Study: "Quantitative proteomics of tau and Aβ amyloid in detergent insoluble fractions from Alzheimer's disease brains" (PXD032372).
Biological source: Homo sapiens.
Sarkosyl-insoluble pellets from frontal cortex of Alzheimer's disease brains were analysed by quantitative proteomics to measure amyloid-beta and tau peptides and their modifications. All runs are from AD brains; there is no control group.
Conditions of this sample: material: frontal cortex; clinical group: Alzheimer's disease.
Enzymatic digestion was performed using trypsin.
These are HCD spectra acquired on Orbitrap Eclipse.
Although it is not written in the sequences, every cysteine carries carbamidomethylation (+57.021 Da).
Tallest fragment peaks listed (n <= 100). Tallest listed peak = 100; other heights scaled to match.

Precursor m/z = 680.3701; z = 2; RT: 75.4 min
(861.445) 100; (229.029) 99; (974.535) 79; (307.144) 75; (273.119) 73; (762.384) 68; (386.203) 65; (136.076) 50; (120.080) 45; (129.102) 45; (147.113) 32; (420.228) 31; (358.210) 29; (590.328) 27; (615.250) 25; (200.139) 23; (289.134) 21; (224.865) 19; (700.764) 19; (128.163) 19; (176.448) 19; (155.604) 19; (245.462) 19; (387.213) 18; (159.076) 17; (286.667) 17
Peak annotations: y1-H2O (129.102); y1 (147.113); b2 (159.076); b3 (273.119); y2-H2O (289.134); y2 (307.144); a4 (358.210); b4 (386.203); y3 (420.228); y5 (590.328); y7 (762.384); y8 (861.445); y9 (974.535)
Potential peptides:
- SANILVGN(deam)GLICK | very likely
Modified residues: deamidation on N8
Calculated mass: 1358.7228 Da
Intensity explained: 63%
Protein: Tyrosine-protein kinase Fyn (FYN, P06241)
Species: Homo sapiens
Observed mass: 1358.726 Da
Stretches of unproven order: S1-A2, G7-N8, G9-L10